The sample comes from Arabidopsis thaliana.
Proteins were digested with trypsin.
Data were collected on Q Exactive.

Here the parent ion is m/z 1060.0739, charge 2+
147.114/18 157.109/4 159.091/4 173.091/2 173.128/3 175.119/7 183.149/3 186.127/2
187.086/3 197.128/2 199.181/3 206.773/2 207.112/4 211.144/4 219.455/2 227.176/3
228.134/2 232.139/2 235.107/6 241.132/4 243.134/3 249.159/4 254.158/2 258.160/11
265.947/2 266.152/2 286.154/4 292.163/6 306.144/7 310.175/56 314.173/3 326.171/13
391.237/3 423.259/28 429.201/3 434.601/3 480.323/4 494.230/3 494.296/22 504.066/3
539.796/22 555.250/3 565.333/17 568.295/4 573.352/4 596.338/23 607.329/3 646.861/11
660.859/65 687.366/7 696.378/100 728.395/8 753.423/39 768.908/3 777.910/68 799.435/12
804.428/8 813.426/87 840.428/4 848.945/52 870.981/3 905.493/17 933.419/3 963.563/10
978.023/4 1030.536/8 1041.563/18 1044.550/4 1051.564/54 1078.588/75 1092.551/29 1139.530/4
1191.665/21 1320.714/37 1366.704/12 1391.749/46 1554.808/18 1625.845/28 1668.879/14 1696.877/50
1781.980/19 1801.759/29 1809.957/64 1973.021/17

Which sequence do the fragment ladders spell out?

The precursor, m/z 1060.0739 with charge state 2+, has neutral mass 2118.133 Da.

Stepping through the y ions from the C-terminus, beginning from water plus a proton (19.018):
y1 147.114: +128.096 = K
y2 310.175: +163.061 = Y
y3 423.259: +113.084 = L/I
y4 494.296: +71.037 = A
y5 565.333: +71.037 = A
y6 728.395: +163.062 = Y
y7 799.435: +71.040 = A
y9 1041.563: +242.128 = a gap, perhaps E + L/I, or K + N
Spacing between the final y ion and MH+: 1077.58 = an unresolved gap

b-ion series, N-terminus onward, starting at 1.007 (a proton):
b2 254.158: +253.151 = a gap, perhaps P + R
b4 480.323: +226.165 = tentatively L/I + L/I
b 753.423: +273.100 = a gap, perhaps S + W
b 963.563: +210.140 = a gap, perhaps L/I + P
b 1078.588: +115.025 = D
b 1191.665: +113.077 = L/I
b 1320.714: +129.049 = E
b 1391.749: +71.035 = A
b 1554.808: +163.059 = Y
b 1625.845: +71.037 = A
b 1696.877: +71.032 = A
b 1809.957: +113.080 = L/I
b 1973.021: +163.064 = Y
Delta (MH+ - H2O - last b): 128.11 = K

What the steps support is (253.151 Da)(226.165 Da)(273.100 Da)(210.140 Da)DLEAYAALYK; they leave the rest open. Mass does not tell L from I, so L stands for either.

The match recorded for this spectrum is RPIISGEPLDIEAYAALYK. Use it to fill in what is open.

RP accounts for the 253.151 gap (calc. 253.154).
II accounts for the 226.165 gap (calc. 226.168).
SGE accounts for the 273.100 gap (calc. 273.096).
PL accounts for the 210.140 gap (calc. 210.137).
Whole peptide: calculated 2118.136 Da, measured 2118.133.

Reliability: very high, 99%
What each peak is: {"147.114": "y1", "183.149": "internal PI-CO", "199.181": "internal II-CO", "207.112": "internal AY-CO", "211.144": "internal PI", "227.176": "internal II", "235.107": "internal AY", "243.134": "internal IE", "254.158": "b2", "292.163": "y2-H2O", "306.144": "internal AYA", "310.175": "y2", "326.171": "internal PLD", "423.259": "y3", "480.323": "b4", "494.296": "y4", "539.796": "b10++", "565.333": "y5", "568.295": "internal PLDIE", "596.338": "b11++", "660.859": "b12++", "687.366": "b13-H2O++", "696.378": "b13++", "728.395": "y6", "753.423": "b7", "768.908": "b14-H2O++", "777.910": "b14++", "799.435": "y7", "804.428": "b15-H2O++", "813.426": "b15++", "840.428": "b16-NH3++", "848.945": "b16++", "905.493": "b17++", "963.563": "b9", "978.023": "b18-H2O++", "1041.563": "y9", "1051.564": "precursor-NH3++", "1078.588": "b10", "1191.665": "b11", "1320.714": "b12", "1391.749": "b13", "1554.808": "b14", "1625.845": "b15", "1668.879": "a16", "1696.877": "b16", "1781.980": "a17", "1809.957": "b17", "1973.021": "b18"}